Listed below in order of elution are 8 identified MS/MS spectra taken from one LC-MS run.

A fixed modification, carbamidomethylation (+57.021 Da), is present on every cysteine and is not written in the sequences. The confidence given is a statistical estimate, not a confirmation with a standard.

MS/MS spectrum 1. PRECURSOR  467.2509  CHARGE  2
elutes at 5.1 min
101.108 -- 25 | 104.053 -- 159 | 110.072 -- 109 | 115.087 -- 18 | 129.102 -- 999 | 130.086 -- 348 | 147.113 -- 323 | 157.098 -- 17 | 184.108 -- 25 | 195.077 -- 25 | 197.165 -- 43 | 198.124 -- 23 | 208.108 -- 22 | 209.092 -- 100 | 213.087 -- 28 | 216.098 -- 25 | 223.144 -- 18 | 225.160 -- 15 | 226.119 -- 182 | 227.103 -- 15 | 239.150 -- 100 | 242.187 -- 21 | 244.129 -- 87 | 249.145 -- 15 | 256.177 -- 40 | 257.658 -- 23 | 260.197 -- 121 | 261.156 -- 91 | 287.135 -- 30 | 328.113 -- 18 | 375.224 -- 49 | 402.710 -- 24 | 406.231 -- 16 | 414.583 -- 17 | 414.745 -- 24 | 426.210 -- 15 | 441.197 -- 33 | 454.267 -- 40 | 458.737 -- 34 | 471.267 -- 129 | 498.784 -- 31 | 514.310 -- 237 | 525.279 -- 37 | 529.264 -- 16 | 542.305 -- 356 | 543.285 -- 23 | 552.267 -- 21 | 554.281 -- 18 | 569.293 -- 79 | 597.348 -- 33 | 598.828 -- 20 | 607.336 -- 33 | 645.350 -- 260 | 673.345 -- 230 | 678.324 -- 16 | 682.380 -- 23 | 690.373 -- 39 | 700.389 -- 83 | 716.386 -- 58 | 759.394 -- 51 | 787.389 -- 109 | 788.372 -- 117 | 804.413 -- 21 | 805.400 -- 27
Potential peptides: {"VRTNAMNK": "98%"}
Elemental formula: C37H68N14O12S
Explained intensity: 68%
From protein: Ribosome-recycling factor, mitochondrial (Mrrf, Q9D6S7)
Precursor neutral mass: 932.487 Da
Explained peaks: K immonium at 101.108 | M immonium at 104.053 | y1-H2O at 129.102 | y1-NH3 at 130.086 | y1 at 147.113 | b2-NH3 at 239.150 | y2-NH3 at 244.129 | b2 at 256.177 | y2 at 261.156 | internal TNA at 287.135 | p-NH3++ at 458.737 | b4 at 471.267 | a5 at 514.310 | b5-NH3 at 525.279 | b5 at 542.305 | a6 at 645.350 | b6 at 673.345 | y6 at 678.324 | a7 at 759.394 | b7 at 787.389

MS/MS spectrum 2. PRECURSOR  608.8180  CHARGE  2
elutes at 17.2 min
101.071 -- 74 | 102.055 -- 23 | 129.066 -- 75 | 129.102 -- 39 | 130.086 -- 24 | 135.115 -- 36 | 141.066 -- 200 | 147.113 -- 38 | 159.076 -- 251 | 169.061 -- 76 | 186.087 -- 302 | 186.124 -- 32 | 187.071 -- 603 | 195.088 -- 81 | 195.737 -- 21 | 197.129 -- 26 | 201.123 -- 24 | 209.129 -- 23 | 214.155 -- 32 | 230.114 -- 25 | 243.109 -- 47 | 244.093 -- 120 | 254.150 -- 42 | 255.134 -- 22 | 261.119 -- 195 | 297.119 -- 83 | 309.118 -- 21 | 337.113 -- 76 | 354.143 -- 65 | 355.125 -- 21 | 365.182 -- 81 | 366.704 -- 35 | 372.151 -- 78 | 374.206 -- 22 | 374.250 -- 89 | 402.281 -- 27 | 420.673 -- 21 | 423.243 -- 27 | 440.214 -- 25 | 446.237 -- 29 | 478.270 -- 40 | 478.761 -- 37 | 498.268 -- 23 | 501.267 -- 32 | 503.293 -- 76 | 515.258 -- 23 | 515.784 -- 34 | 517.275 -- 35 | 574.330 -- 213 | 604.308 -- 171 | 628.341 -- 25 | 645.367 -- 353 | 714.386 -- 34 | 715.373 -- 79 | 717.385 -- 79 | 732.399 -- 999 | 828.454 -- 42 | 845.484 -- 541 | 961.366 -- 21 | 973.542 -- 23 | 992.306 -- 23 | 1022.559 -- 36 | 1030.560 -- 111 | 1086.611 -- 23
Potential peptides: {"GEGQLSAAERAK": "99%"}
Elemental formula: C49H85N17O19
Explained intensity: 73%
From protein: Elongation factor 2 (Eef2, P58252)
Precursor neutral mass: 1215.621 Da
Explained peaks: Q immonium at 101.071 | E immonium at 102.055 | y1-H2O at 129.102 | y1-NH3 at 130.086 | y1 at 147.113 | a2 at 159.076 | b2-H2O at 169.061 | internal GQ at 186.087 | b2 at 187.071 | y2-NH3 at 201.123 | internal SAA at 230.114 | b3 at 244.093 | b4-H2O at 354.143 | b4-NH3 at 355.125 | y7++ at 366.704 | b4 at 372.151 | y3 at 374.250 | y8++ at 423.243 | y9-H2O++ at 478.270 | y9-NH3++ at 478.761 | y4 at 503.293 | y10++ at 515.784 | y5 at 574.330 | y6-NH3 at 628.341 | y6 at 645.367 | y7-H2O at 714.386 | y7-NH3 at 715.373 | y7 at 732.399 | y8-NH3 at 828.454 | y8 at 845.484 | y9 at 973.542 | y10 at 1030.560

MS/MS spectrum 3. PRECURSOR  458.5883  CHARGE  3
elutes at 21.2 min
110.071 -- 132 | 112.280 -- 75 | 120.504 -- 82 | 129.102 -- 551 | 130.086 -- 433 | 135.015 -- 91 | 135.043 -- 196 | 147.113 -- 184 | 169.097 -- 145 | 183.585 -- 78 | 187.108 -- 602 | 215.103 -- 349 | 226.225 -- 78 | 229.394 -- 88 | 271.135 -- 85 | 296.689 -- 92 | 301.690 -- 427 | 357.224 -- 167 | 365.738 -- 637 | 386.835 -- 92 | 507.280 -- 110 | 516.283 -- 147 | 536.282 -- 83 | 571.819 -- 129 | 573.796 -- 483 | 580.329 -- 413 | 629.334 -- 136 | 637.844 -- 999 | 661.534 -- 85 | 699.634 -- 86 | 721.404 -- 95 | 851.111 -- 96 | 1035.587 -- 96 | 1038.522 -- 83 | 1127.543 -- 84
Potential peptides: {"VDVNTDRRISAK": "90%"}
Elemental formula: C56H100N20O20
Explained intensity: 60%
From protein: 45 kDa calcium-binding protein (Sdf4, Q61112)
Precursor neutral mass: 1372.743 Da
Explained peaks: y1-H2O at 129.102 | y1-NH3 at 130.086 | y1 at 147.113 | a2 at 187.108 | b2 at 215.103 | y6-NH3++ at 357.224 | y6++ at 365.738 | y10-NH3++ at 571.819 | y10++ at 580.329 | y11-NH3++ at 629.334 | y11++ at 637.844

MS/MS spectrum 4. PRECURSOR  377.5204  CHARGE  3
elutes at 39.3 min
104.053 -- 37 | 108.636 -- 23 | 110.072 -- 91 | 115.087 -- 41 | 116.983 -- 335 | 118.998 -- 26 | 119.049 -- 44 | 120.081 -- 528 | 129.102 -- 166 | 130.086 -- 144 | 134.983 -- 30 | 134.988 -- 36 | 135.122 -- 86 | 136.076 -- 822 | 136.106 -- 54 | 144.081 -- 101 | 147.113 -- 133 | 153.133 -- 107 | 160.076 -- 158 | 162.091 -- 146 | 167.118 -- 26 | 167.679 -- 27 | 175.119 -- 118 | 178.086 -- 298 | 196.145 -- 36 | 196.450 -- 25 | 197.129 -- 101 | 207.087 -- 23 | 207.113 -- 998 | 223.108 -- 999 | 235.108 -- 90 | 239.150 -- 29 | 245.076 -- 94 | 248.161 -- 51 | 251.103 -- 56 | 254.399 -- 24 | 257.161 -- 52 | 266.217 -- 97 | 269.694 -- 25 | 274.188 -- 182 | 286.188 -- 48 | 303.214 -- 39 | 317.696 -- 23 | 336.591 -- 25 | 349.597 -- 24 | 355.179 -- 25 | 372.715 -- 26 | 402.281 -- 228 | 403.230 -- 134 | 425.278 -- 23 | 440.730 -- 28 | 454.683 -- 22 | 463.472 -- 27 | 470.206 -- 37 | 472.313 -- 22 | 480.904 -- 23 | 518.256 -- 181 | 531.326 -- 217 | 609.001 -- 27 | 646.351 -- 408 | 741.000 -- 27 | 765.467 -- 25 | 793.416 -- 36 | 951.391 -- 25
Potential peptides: {"SYSFDEVRK": "99%"}
Elemental formula: C50H75N13O17
Explained intensity: 62%
From protein: Nicotinamide phosphoribosyltransferase (Nampt, Q99KQ4)
Precursor neutral mass: 1129.539 Da
Explained peaks: F immonium at 120.081 | y1-H2O at 129.102 | y1-NH3 at 130.086 | Y immonium at 136.076 | y1 at 147.113 | internal SF-CO at 207.113 | a2 at 223.108 | internal SF at 235.108 | internal DE at 245.076 | b2 at 251.103 | y4-H2O++ at 257.161 | y2-NH3 at 286.188 | y2 at 303.214 | y3 at 402.281 | y7++ at 440.730 | y4 at 531.326 | y5 at 646.351 | y6 at 793.416

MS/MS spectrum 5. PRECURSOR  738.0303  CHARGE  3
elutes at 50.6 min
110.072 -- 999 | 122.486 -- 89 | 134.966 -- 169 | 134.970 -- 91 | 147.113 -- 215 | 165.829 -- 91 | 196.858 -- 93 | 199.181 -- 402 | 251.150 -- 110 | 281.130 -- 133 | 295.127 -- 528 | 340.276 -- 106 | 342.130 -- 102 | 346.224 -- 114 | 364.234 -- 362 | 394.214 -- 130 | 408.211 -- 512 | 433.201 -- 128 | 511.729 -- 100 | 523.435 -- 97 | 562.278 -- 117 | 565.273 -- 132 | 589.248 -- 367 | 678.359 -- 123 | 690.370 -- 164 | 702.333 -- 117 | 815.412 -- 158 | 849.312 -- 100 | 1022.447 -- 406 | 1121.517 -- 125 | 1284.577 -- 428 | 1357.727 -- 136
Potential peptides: {"LIHEGGAHIYVCGDARNMAK": "90%"}
Elemental formula: C94H150N30O28S2
Explained intensity: 61%
From protein: NADPH--cytochrome P450 reductase (Por, P37040)
Precursor neutral mass: 2211.069 Da
Explained peaks: H immonium at 110.072 | y1 at 147.113 | a2 at 199.181 | internal IH at 251.150 | b3-H2O at 346.224 | b3 at 364.234 | b8++ at 408.211 | y9++ at 511.729 | b7 at 678.359 | y6 at 690.370 | b8 at 815.412 | y9 at 1022.447 | y10 at 1121.517 | y11 at 1284.577

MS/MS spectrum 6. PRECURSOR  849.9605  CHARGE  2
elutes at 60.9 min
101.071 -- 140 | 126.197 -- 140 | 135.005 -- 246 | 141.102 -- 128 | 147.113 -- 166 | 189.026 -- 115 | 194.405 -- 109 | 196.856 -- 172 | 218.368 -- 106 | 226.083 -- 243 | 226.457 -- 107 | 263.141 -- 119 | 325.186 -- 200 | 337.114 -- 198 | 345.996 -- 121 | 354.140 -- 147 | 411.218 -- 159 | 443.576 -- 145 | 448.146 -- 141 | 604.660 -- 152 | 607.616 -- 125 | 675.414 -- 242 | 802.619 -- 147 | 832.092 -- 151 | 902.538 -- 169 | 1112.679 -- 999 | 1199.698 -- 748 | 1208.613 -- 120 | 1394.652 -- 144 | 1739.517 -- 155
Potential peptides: {"ENQQSPINIVTARTK": "90%"}
Elemental formula: C71H123N23O25
Explained intensity: 50%
Precursor neutral mass: 1697.906 Da
Explained peaks: Q immonium at 101.071 | y1 at 147.113 | b2-H2O at 226.083 | internal PIN at 325.186 | b3-H2O at 354.140 | y6 at 675.414 | y8 at 902.538 | y10 at 1112.679 | y11 at 1199.698

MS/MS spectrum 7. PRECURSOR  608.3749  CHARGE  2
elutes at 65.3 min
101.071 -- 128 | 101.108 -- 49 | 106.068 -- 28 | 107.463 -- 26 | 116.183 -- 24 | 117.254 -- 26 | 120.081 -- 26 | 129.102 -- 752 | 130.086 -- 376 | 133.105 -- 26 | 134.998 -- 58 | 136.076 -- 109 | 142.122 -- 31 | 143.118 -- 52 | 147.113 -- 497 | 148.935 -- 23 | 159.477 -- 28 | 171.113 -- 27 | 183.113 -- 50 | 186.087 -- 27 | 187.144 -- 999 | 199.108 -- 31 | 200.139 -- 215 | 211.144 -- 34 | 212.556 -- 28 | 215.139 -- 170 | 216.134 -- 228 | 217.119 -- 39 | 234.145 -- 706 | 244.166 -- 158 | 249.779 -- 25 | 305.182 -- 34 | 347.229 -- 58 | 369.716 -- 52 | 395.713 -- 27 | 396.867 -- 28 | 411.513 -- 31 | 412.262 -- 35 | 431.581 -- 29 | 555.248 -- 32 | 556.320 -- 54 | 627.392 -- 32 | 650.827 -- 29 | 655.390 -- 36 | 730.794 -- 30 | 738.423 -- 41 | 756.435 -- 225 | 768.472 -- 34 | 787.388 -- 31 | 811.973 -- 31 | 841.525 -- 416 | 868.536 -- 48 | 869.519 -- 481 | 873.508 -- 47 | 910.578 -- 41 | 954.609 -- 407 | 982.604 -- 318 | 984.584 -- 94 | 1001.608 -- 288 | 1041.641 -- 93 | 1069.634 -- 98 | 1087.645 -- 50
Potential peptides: {"TLGQRLSLLSK": "99%"}
Elemental formula: C53H98N16O16
Explained intensity: 83%
From protein: Trifunctional enzyme subunit beta, mitochondrial (Hadhb, Q99JY0)
Precursor neutral mass: 1214.735 Da
Explained peaks: Q immonium at 101.071 | K immonium at 101.108 | y1-H2O at 129.102 | y1-NH3 at 130.086 | internal LG-CO at 143.118 | y1 at 147.113 | internal LG at 171.113 | internal GQ at 186.087 | a2 at 187.144 | b2 at 215.139 | y2-H2O at 216.134 | y2-NH3 at 217.119 | y2 at 234.145 | a3 at 244.166 | y3 at 347.229 | b7-H2O++ at 369.716 | b5 at 556.320 | b7-H2O at 738.423 | b7 at 756.435 | a8 at 841.525 | b8 at 869.519 | a9 at 954.609 | b9 at 982.604 | y9-NH3 at 984.584 | y9 at 1001.608 | a10 at 1041.641 | b10 at 1069.634

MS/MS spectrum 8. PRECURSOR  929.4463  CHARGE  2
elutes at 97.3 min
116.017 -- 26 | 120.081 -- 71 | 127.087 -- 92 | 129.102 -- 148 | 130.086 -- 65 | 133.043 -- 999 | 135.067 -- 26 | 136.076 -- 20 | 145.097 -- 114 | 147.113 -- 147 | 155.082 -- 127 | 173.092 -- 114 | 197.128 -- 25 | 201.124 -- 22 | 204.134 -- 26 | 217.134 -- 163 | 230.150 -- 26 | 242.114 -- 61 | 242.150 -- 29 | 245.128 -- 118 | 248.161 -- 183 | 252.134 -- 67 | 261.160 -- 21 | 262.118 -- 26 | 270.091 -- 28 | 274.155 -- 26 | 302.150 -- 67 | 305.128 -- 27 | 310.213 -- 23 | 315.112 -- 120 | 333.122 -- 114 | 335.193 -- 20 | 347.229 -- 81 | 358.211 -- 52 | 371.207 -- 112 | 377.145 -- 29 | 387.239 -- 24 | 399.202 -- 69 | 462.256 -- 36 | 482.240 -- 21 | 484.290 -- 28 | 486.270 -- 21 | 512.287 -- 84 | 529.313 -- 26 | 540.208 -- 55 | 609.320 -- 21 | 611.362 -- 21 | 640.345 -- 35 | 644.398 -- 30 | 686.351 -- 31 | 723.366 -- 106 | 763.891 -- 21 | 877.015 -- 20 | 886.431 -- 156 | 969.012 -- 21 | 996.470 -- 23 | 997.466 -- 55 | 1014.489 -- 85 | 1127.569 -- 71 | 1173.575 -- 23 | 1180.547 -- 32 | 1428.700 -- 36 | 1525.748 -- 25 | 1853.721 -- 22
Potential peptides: {"TACPGPFLQYNFDVTK": "99%"}
Elemental formula: C85H124N20O25S
Explained intensity: 82%
Precursor neutral mass: 1856.878 Da
Explained peaks: F immonium at 120.081 | y1-H2O at 129.102 | y1-NH3 at 130.086 | C(cam) immonium at 133.043 | Y immonium at 136.076 | a2 at 145.097 | y1 at 147.113 | b2-H2O at 155.082 | b2 at 173.092 | internal VT at 201.124 | internal PF-CO at 217.134 | y2-H2O at 230.150 | internal LQ at 242.150 | internal PF at 245.128 | y2 at 248.161 | internal PGP at 252.134 | internal FL at 261.160 | internal NF at 262.118 | internal GPF at 302.150 | a3 at 305.128 | b3-H2O at 315.112 | b3 at 333.122 | y3 at 347.229 | internal PFL at 358.211 | internal NFD at 377.145 | internal PGPF at 399.202 | y4 at 462.256 | internal PFLQ at 486.270 | internal PGPFL at 512.287 | internal YNFD at 540.208 | y5 at 609.320 | internal PGPFLQ at 640.345 | y11++ at 686.351 | y6 at 723.366 | y7 at 886.431 | y8-H2O at 996.470 | y8-NH3 at 997.466 | y8 at 1014.489 | y9 at 1127.569

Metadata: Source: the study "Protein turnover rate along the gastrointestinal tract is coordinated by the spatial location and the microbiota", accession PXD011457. The sample derives from Mus musculus. The sample: fraction: SAX fraction pH 11. Proteins were proteolysed with trypsin. MS2 fragmentation method: HCD.